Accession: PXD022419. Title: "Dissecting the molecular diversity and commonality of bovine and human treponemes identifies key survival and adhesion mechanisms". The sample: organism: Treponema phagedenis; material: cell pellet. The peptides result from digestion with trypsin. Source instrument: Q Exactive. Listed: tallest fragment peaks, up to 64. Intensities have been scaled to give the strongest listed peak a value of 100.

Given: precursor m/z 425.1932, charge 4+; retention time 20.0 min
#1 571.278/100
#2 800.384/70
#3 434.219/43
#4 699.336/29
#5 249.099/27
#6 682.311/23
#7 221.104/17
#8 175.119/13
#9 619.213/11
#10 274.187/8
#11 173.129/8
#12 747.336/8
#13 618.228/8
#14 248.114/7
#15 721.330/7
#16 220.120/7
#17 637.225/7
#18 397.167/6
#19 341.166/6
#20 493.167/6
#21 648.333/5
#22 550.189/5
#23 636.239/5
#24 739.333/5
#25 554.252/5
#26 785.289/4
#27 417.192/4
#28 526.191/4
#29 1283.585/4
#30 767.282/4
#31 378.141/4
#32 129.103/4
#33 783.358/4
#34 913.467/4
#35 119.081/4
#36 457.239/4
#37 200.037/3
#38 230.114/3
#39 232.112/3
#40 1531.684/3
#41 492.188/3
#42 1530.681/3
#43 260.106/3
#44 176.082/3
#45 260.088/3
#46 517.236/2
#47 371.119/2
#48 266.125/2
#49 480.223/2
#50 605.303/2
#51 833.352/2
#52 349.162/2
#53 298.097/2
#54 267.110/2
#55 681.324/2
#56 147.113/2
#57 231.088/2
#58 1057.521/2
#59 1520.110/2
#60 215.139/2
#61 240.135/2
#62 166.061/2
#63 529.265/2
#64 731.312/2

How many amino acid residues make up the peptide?
Its length is 14 residues.

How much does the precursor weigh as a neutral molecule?
The m/z less the proton mass (1.00728), all multiplied by 4, is 1696.744 Da.

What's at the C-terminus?
Arginine (R).

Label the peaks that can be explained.
y1 (175.119), internal IT (215.139), internal TQ (230.114), a2 (232.112), internal HE-H2O (249.099), internal DGS (260.088), b2 (260.106), internal QH (266.125), internal HE (267.110), y2 (274.187), internal HC(cam) (298.097), b3 (397.167), y3-NH3 (417.192), y3 (434.219), y7(2+) (457.239), y12(3+) (480.223), y9(2+) (529.265), y4-NH3 (554.252), y4 (571.278), y5-NH3 (682.311), y5 (699.336), b7-H2O (767.282), y6-NH3 (783.358), b7 (785.289), y6 (800.384), y7 (913.467), y9 (1057.521), y11-H2O (1283.585)

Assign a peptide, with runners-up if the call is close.
1) MQHEDGSITQHC(cam)VR, confident, 99%

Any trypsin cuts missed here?
The peptide contains none.

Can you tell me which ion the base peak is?
The peak at m/z 571.278 comes from y4, that is, the last 4 residues (HCVR), charge 1+.